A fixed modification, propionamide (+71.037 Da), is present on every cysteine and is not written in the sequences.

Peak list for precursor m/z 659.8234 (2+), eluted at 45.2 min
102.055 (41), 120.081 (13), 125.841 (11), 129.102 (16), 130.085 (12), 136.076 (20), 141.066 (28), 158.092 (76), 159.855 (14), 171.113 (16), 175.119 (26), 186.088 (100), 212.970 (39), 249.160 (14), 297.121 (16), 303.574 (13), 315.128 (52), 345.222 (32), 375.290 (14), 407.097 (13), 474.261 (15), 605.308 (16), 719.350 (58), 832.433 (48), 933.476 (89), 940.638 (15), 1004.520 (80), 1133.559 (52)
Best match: NAEATLNMEGLR (confidence 99%)
Modified residues: none
Error: -1.9 ppm
Share of listed intensity explained: 76%
Backbone bonds with an ion: 9 of 11
Observed mass: 1317.632 Da
Residues the ladder does not order: N1-A2, G10-L11
Peak annotations:
- E immonium, 102.06
- a2, 158.09
- internal GL, 171.11
- y1, 175.12
- b2, 186.09
- b3-H2O, 297.12
- b3, 315.13
- y3, 345.22
- y4, 474.26
- y5, 605.31
- y6, 719.35
- y7, 832.43
- y8, 933.48
- y9, 1004.52
- y10, 1133.56

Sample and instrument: Source species: Bos taurus. The sample: strain: German Holstein; material: kidney cortex and medulla; medium: total mixed ration, 15% crude protein. The digestion used trypsin. Analysis was carried out on Q Exactive HF.